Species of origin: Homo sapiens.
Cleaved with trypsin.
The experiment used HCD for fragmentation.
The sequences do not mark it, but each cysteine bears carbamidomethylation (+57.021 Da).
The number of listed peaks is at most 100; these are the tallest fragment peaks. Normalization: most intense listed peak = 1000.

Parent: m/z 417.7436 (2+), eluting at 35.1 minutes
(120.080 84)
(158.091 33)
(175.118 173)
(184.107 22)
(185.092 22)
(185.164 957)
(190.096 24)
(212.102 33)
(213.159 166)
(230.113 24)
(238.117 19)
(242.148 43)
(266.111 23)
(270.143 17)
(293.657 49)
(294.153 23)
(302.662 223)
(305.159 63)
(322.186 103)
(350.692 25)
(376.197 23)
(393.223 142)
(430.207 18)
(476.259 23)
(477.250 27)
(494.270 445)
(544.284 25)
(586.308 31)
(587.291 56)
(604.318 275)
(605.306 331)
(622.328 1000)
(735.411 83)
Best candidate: VIQTAFR [confident, 99%]
Modified residues: none | Elemental formula: C38H63N11O10 | Monoisotopic mass: 833.4759 Da | Precursor error: -3.9 ppm | Share of listed intensity explained: 92% | Bond coverage: 6 of 6 | From protein: Calmodulin-binding transcription activator 2 (CAMTA2, O94983) | Position in protein: 1054-1060 | Observed mass: 833.473 Da
Peak annotations: 175.118: y1 | 322.186: y2 | 393.223: y3 | 494.270: y4 | 622.328: y5 | 735.411: y6 | 213.159: b2 | 158.091: y1-NH3 | 305.159: y2-NH3 | 376.197: y3-NH3 | 476.259: y4-H2O | 604.318: y5-H2O | 605.306: y5-NH3 | 302.662: y5-H2O 2+ | 185.164: a2 | 212.102: internal QT-H2O | 230.113: internal QT | 242.148: internal IQ | 120.080: imm F